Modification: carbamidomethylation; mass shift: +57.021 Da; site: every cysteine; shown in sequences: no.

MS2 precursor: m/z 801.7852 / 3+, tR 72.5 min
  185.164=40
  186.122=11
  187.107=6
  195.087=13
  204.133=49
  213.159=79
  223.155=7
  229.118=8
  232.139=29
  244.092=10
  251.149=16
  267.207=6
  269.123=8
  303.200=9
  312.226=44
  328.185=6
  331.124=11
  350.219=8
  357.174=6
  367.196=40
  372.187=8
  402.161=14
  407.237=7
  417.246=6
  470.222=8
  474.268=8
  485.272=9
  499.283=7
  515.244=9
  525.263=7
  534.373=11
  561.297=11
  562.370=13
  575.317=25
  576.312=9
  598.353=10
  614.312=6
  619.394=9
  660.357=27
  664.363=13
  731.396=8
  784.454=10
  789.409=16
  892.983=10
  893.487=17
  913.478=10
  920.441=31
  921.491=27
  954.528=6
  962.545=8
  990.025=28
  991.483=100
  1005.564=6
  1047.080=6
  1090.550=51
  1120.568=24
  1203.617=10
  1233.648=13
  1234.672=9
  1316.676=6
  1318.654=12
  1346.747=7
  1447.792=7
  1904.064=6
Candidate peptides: {"VLVLHGPNLNLLGNREPSIYGK": "99%"}
Mods: none
Theoretical neutral mass: 2402.3434 Da
Precursor error: -4.0 ppm
Protein match: 3-dehydroquinate dehydratase (aroQ, A0A0K2GD24)
Measured neutral mass: 2402.334 Da
Fragment annotation:
  185.164 a2
  186.122 y2-H2O
  187.107 y2-NH3
  204.133 y2
  213.159 b2
  269.123 int. GPN
  312.226 b3
  350.219 int. VLH
  367.196 y3
  407.237 b8-NH3++
  534.373 a5
  562.370 b5
  619.394 b6
  664.363 y6
  892.983 y16++
  893.487 y16++ 13C
  921.491 y17++
  962.545 b18++
  990.025 y18++
  1120.568 y10
  1233.648 y11
  1346.747 y12

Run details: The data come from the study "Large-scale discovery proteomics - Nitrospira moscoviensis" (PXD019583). The biological source of the sample is Nitrospira moscoviensis. Sample details: run type: fraction series; strain: M-1; genome: NZ_CP011801.1; material: cells; medium: NOB mineral salts medium with nitrite; setting: membrane bioreactor, steady state; extract: soluble protein fraction, high pH reversed-phase fractionated; fraction: high pH fraction 8. For digestion, trypsin was used. The measurements were made on Q Exactive.